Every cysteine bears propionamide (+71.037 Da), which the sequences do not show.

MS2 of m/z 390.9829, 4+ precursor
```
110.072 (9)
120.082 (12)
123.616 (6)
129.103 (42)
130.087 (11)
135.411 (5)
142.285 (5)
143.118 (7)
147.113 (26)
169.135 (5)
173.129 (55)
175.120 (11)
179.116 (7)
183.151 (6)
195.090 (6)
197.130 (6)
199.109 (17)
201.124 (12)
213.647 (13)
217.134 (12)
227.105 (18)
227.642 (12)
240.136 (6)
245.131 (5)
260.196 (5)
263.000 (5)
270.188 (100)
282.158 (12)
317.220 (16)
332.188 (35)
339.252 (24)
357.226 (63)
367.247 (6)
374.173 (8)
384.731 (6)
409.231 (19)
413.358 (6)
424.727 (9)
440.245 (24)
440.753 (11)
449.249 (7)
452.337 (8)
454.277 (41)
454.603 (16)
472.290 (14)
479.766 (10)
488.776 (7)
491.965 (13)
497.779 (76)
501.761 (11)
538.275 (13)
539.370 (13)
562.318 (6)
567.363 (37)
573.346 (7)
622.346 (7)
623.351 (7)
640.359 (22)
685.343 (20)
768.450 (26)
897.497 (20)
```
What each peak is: 147.11 y1 | 260.20 y2 | 317.22 y3 | 640.36 y5 | 768.45 y6 | 384.73 y6^2 | 897.50 y7 | 449.25 y7^2 | 497.78 y8^2 | 332.19 y8^3 | 491.97 y12^3 | 201.12 b2 | 357.23 b3 | 179.12 b3^2 | 454.28 b4 | 227.64 b4^2 | 567.36 b5 | 129.10 y1-H2O | 130.09 y1-NH3 | 440.25 y7-H2O^2 | 488.78 y8-H2O^2 | 173.13 a2 | 539.37 a5 | 195.09 internal HG | 199.11 internal PE-CO | 227.11 internal PE | 367.25 internal LRP | 110.07 immonium H
Matches:
- SLRPLPEKWHGLK	0.99
Modified residues: none
Molecular formula: C73H117N21O17
Error: +5.7 ppm
Bonds covered: 11 of 12
Residues whose order the peaks leave open: W9-H10

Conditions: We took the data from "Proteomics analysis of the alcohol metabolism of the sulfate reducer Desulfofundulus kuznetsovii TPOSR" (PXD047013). This one is from Desulfofundulus sp. TPOSR. Cell pellets sonicated in Tris-HCl, reduced (DTT), denatured (urea), alkylated (acrylamide), protein aggregation capture on magnetic beads, trypsin digestion, C8 cleanup; nanoLC C18 50 min gradient, Orbitrap Exploris 480 MS/MS, label-free quantification. Sample details: strain: TPOSR (DSM 110707); genome: GCF_011393055.1; material: cells; treatment: lactate (20 mM) as electron donor; time: mid-exponential phase. Peptides were produced with trypsin as the protease. Instrument used: Orbitrap Exploris 480. Fragmentation used: HCD.